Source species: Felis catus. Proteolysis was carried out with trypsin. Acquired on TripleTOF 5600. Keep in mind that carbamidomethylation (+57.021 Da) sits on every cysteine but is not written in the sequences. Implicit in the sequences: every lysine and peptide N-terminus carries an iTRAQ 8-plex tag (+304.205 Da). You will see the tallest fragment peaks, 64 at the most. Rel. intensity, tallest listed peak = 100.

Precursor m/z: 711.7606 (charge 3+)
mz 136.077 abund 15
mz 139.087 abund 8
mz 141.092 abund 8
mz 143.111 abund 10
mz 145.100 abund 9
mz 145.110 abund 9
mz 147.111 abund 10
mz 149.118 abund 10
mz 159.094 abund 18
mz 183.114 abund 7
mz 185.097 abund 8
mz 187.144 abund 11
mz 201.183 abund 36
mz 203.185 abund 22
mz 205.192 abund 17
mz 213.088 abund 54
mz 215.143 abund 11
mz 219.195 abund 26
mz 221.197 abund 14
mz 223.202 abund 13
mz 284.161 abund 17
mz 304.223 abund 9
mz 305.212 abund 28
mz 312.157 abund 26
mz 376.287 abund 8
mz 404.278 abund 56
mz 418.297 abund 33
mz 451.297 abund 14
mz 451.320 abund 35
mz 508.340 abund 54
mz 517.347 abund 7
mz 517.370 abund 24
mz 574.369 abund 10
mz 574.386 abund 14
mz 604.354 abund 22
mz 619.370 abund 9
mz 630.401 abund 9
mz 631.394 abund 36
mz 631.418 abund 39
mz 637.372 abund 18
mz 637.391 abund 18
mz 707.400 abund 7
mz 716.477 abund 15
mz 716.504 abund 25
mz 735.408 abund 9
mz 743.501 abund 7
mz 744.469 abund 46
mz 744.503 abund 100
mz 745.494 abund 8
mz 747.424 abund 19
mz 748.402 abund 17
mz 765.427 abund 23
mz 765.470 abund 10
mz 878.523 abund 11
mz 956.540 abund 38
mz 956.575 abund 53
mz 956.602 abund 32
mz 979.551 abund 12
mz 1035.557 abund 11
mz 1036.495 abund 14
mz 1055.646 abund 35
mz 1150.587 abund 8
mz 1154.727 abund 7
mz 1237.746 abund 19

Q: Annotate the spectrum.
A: {"451.320": "y1 +K", "508.340": "y2 +G", "637.391": "y3 +E", "765.427": "y4 +Q", "878.523": "y5 +I", "404.278": "b1 +V", "517.370": "b2 +L", "574.386": "b3 +G", "631.418": "b4 +G", "744.503": "b5 +L", "956.575": "b7 +PD", "1055.646": "b8 +V", "1154.727": "b9 +V", "619.370": "y3-H2O", "747.424": "y4-H2O", "748.402": "y4-NH3", "1237.746": "b10-H2O", "376.287": "a1", "716.504": "a5", "213.088": "internal PD", "312.157": "internal PDV", "305.212": "intact tag"}

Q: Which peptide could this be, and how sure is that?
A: VLGGLPDVVTIQEGK
Confidence in the match: very strong, 99%

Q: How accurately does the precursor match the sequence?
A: theoretical_mz=711.7628; error=-3.1 ppm.

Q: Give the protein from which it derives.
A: Myomesin 1 (MYOM1, A0ABI7WGJ8), residues 1583 to 1597.

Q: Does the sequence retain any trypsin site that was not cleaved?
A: Missed cleavages: none.